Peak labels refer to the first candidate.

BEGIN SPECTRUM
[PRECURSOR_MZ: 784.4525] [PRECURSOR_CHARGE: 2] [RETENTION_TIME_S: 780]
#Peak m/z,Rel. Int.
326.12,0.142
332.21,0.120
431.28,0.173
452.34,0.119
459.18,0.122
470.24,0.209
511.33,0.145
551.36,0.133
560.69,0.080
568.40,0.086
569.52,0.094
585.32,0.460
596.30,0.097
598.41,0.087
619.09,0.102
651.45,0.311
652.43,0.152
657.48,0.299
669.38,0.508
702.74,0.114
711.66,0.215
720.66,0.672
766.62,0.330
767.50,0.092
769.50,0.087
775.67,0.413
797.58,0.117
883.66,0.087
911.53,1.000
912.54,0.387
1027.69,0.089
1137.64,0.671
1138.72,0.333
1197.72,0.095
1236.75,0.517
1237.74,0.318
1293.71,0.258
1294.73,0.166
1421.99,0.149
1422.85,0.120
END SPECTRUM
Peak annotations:
332.21	y3
431.28	y4
657.48	y6
1027.69	y11
1197.72	y13
598.41	b6
669.38	b7
797.58	b9
911.53	b10
1137.64	b12
569.52	b12²⁺
1236.75	b13
619.09	b13²⁺
1293.71	b14
711.66	b15²⁺
651.45	b7-H2O
769.50	a9
775.67	p-H2O²⁺
912.54	b10 iso1
1138.72	b12 iso1
1237.74	b13 iso1
1294.73	b14 iso1
Peptide matches:
* LTRGLGAGANPEVGKK (prob. 99%)
Mods: none
Molecular formula: C67H118N22O21
Intensity explained: 66%
Bonds covered: 10 of 15
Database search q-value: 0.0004
Source protein: Cell division protein FtsZ (ftsZ, P17865)
Location: 65-80
Residues the ladder does not order: L1-R3, G4-L5, G8-A9, P11-E12

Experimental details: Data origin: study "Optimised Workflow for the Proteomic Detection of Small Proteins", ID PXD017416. Organism of origin: Bacillus subtilis subsp. subtilis str. 168. The proteins underwent trypsin digestion. The technique used to fragment the peptides was CID. Fragment m/z values are accurate only to about 0.5.